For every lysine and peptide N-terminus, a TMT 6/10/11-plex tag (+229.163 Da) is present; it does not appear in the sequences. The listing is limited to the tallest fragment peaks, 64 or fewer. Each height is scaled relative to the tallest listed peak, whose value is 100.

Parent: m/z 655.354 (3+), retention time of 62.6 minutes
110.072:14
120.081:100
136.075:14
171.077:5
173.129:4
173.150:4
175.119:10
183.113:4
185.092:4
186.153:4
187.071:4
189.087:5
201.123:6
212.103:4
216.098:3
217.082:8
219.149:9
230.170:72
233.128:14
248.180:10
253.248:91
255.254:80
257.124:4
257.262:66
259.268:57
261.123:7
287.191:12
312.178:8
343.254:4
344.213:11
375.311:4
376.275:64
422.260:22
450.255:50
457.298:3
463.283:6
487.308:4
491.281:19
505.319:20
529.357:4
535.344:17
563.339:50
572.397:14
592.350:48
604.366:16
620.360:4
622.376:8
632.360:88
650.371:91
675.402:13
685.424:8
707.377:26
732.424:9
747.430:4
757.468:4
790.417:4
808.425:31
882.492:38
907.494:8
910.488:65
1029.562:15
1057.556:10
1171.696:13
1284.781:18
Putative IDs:
1. GYISPYFVTDSEK (very high)
Mods: only the fixed ones
Explained intensity: 64%
Cleavages seen: 12 of 12
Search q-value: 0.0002
Neutral mass: 1963.040 Da
Annotation:
120.081  imm. F
136.075  imm. Y
173.129  internal-IS-CO
183.113  internal-IS-H2O
185.092  internal-SP
189.087  internal-TD-CO
201.123  internal-IS
217.082  internal-TD
230.170  intact tag
233.128  internal-PY-CO
261.123  internal-PY
287.191  b1
376.275  y1
422.260  a2
450.255  b2
487.308  y2-H2O
505.319  y2
535.344  a3
563.339  b3
592.350  y3
622.376  a4
632.360  b4-H2O
650.371  b4
707.377  y4
747.430  b5
790.417  y5-H2O
808.425  y5
882.492  a6
907.494  y6
910.488  b6
1029.562  a7
1057.556  b7

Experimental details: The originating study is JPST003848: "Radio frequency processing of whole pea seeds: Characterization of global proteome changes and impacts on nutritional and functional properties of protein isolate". The sample under study is from Lathyrus oleraceus subsp. oleraceus. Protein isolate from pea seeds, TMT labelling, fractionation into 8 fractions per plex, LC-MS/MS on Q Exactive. Recorded for this sample: material: seed protein isolate. The protein sample was treated with trypsin for digestion. Acquired on Q Exactive.